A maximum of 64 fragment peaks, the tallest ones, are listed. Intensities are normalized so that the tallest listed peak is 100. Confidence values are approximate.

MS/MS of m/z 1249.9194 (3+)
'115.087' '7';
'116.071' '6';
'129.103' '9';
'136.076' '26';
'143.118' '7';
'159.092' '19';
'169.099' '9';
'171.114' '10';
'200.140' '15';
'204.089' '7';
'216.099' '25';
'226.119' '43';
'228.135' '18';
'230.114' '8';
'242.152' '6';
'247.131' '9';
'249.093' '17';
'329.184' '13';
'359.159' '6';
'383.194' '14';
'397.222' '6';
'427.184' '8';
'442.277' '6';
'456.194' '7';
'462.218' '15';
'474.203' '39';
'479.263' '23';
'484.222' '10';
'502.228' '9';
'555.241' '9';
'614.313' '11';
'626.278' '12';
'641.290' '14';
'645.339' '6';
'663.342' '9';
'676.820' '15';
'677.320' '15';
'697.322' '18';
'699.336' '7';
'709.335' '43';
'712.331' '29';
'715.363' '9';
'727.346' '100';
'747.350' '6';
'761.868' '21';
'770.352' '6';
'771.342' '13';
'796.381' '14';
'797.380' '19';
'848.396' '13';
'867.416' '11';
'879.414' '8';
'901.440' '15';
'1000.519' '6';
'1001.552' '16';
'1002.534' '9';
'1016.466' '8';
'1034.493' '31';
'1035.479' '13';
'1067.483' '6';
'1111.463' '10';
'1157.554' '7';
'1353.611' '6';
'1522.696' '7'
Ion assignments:
mz,ion
247.13,y2
462.22,y4
747.35,y7
848.40,y8
1034.49,y9
249.09,b2
474.20,b4
727.35,b7
1522.70,b16
614.31,y6-H2O
1016.47,y9-H2O
456.19,b4-H2O
709.34,b7-H2O
242.15,int(AAV)
329.18,int(LTN)
359.16,int(AAES)
427.18,int(PAEE)
479.26,int(PQPGV)
502.23,int(VWTD)
555.24,int(PAEEAG)
159.09,imm. W
Likeliest peptide: M[Oxidation]TPQPGVPAEEAGAAVAAESSTGTWTTVWTDGLTNLD
Reliability: 90%
Alternative assignments: none
PTMs: oxidation on M1
Formula: C161H247N41O60S
Calculated monoisotopic mass: 3746.7258 Da
Matched intensity: 42%
Backbone bonds with an ion: 9 of 36
Source protein: Ribulose bisphosphate carboxylase large chain (rbcL, X2KVH6)
Taxon: Marchantia polymorpha
Observed mass: 3746.736 Da
Specificity: one end was not made by the enzyme

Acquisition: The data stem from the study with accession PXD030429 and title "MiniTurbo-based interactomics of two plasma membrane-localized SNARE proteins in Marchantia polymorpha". Sample origin: Marchantia polymorpha. Digestion protease: trypsin. The fragmentation method was HCD, and the measurements were made on Q Exactive.